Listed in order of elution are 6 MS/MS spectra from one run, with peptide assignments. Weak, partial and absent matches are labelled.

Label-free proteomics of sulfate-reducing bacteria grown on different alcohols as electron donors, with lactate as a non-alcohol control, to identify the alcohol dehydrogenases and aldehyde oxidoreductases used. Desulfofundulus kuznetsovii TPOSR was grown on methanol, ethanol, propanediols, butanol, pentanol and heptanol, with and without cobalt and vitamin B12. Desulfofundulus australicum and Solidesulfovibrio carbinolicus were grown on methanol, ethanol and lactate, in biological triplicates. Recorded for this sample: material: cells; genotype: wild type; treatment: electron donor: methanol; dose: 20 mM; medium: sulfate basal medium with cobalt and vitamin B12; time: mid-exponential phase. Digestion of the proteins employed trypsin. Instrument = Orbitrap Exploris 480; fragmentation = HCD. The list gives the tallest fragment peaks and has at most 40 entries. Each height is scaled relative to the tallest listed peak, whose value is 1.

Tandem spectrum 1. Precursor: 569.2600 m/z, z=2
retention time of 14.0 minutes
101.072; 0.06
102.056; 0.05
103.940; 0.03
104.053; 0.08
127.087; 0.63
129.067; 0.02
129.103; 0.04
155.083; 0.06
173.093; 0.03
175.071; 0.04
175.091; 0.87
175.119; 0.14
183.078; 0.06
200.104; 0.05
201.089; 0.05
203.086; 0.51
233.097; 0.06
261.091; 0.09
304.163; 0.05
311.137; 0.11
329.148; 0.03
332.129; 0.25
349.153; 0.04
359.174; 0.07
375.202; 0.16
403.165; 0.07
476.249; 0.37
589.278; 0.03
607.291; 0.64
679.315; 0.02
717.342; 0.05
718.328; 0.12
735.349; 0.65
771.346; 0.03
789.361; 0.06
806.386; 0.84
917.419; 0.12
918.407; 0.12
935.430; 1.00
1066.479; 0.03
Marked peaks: {"y1+": 175.12, "y2+": 304.16, "y3+": 375.20, "y4+": 476.25, "y5+": 607.29, "y6+": 735.35, "y7+": 806.39, "y8+": 935.43, "y9+": 1066.48, "b2+": 203.09, "b3+": 332.13, "b4+": 403.17, "y5-H2O+": 589.28, "y6-H2O+": 717.34, "y6-NH3+": 718.33, "y6-H2O++": 359.17, "y7-NH3+": 789.36, "y8-H2O+": 917.42, "y8-NH3+": 918.41, "a2+": 175.09, "int(TA-H2O)": 155.08, "int(TA)": 173.09, "int(EA-H2O)": 183.08, "int(AQ)": 200.10, "int(EA)": 201.09, "int(MT)": 233.10, "int(ME)": 261.09, "int(EAQ-H2O)": 311.14, "int(EAQ)": 329.15, "imm(Q)": 101.07, "imm(E)": 102.06, "imm(M)": 104.05}
ID: AMEAQMTAER
How sure: confident
Other contenders: none in contention
Modified residues: none | Theoretical neutral mass: 1136.4954 Da | Share of listed intensity explained: 89% | Protein match: Paraslipin (C3Y92_19245, A0A4P6HPM9) | Residues the ladder does not order: none

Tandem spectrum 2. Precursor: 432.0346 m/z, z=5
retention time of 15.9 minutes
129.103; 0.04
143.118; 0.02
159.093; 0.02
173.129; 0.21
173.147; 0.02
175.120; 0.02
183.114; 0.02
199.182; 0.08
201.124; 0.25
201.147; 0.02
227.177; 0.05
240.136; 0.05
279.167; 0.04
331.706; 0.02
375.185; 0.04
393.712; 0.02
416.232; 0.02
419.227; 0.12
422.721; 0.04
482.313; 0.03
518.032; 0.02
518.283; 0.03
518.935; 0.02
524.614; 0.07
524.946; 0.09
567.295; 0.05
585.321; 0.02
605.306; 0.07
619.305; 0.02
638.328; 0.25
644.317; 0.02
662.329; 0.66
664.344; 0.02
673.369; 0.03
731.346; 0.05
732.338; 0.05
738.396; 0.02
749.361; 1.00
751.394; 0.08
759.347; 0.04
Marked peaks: {"y1+": 175.12, "y5+": 619.31, "y11++": 673.37, "y13+++": 524.61, "b3+": 375.19, "b5+": 585.32, "y13+++ M+1": 524.95}
ID: SMRPLPEKYHGLKDVETR
How sure: fairly confident
Other contenders: none in contention
Modified residues: none | Theoretical neutral mass: 2155.1208 Da | Share of listed intensity explained: 8% | Protein match: Lysine--tRNA ligase (lysS, A0A4P6HML2) | Residues the ladder does not order: S1-R3, P4-L5, P6-E7, K8-K13, D14-T17

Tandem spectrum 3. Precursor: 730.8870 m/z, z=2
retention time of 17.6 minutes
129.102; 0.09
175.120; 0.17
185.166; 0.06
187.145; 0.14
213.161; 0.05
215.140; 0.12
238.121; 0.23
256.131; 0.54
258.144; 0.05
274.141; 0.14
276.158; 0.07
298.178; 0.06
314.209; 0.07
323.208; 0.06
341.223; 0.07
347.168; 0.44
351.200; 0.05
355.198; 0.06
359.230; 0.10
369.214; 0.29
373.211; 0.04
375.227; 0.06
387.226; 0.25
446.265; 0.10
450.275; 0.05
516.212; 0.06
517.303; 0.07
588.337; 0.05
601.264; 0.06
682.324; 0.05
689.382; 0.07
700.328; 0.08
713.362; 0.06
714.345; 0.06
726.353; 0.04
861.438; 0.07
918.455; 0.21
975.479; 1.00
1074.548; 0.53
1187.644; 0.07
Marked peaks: {"y2+": 276.16, "y3+": 375.23, "y4+": 446.27, "y5+": 517.30, "y6+": 588.34, "y7+": 689.38, "y9+": 861.44, "y10+": 918.46, "y11+": 975.48, "y12+": 1074.55, "y13+": 1187.64, "b3+": 274.14, "b4+": 387.23, "y1-H2O+": 129.10, "y2-H2O+": 258.14, "b3-H2O+": 256.13, "b4-H2O+": 369.21, "a4+": 359.23, "int(IV-CO)": 185.17, "int(TI-CO)": 187.15, "int(IV)": 213.16, "int(TI)": 215.14, "int(TIV)": 314.21}
ID: ATTIVGGGDTAAAVEK
How sure: confident
Other contenders: none in contention
Modified residues: none | Theoretical neutral mass: 1459.7518 Da | Share of listed intensity explained: 72% | Residues the ladder does not order: A1-T3, G8-D9, E15-K16

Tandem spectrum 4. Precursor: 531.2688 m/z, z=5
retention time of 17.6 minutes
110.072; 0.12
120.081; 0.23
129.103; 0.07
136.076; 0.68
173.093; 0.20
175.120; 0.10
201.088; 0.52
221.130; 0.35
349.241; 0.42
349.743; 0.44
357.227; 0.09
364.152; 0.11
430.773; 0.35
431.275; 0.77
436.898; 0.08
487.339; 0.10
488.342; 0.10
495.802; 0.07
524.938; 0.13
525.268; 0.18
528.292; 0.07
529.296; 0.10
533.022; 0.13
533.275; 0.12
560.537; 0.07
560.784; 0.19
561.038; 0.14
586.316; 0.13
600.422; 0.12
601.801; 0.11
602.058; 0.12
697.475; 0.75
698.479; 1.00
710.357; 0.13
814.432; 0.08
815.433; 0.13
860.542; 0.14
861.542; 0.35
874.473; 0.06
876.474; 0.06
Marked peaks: {"y1+": 175.12, "y6++": 357.23, "y11++": 586.32, "y12+++": 436.90, "y22+++": 710.36, "a2+": 221.13, "imm(H)": 110.07, "imm(F)": 120.08}
ID: TFFQGPSHAAAGTAHGQSADLTARPR
How sure: tentative
Other contenders: none in contention
Likely also present: AEYPLAIKR [z=2] - b2+ 201.09, b3+ 364.15, y4+ 487.34, y5+ 600.42, y6+ 697.48, y7+ 860.54

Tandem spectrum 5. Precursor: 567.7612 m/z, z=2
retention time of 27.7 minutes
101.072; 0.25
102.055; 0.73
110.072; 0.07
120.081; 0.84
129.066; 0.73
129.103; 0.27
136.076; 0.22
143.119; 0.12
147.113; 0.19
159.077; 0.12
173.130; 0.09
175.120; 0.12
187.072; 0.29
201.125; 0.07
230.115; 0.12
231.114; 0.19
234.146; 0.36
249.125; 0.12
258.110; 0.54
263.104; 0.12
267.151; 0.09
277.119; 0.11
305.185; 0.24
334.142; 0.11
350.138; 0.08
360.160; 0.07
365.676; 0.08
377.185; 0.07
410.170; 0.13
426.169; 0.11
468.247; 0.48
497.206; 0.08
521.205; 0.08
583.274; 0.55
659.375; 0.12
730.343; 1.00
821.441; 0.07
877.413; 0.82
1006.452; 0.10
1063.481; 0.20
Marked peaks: {"y1+": 147.11, "y2+": 234.15, "y3+": 305.19, "y4+": 468.25, "y5+": 583.27, "y6+": 730.34, "y6++": 365.68, "y7+": 877.41, "y8+": 1006.45, "y9+": 1063.48, "b2+": 129.07, "b3+": 258.11, "y1-H2O+": 129.10, "a2+": 101.07, "a3+": 230.12, "int(AS)": 159.08, "int(GE)": 187.07, "int(EF-CO)": 249.13, "int(FD)": 263.10, "int(EF)": 277.12, "int(GEF)": 334.14, "int(DYA)": 350.14, "int(FFD)": 410.17, "int(FDY)": 426.17, "int(FDYA)": 497.21, "imm(E)": 102.06, "imm(F)": 120.08, "imm(Y)": 136.08}
ID: AGEFFDYASK
How sure: confident
Other contenders: none in contention
Modified residues: none | Theoretical neutral mass: 1133.5029 Da | Share of listed intensity explained: 89% | Protein match: D-alanine--D-alanine ligase (ddl, A0A4P6HLC5) | Residues the ladder does not order: none

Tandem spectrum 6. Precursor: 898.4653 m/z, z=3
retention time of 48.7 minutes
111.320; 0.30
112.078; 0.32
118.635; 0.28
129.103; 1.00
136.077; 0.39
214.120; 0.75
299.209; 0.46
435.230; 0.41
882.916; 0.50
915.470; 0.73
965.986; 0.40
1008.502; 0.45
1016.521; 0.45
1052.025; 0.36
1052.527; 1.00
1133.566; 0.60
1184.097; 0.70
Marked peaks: {"y18++": 915.47, "y19++": 965.99, "y20++": 1016.52, "y21++": 1052.03, "y22++": 1133.57, "y23++": 1184.10, "b3+": 214.12, "a2+": 129.10, "imm(Y)": 136.08}
ID: GVGLTYATTPMGADHTAGYAVATNILK
How sure: fairly confident
Other contenders: none in contention
Modified residues: none | Theoretical neutral mass: 2692.3531 Da | Share of listed intensity explained: 59% | Protein match: Aldehyde ferredoxin oxidoreductase (C3Y92_00790, A0A4V0YQC8) | Residues the ladder does not order: G1-G3, P10-K27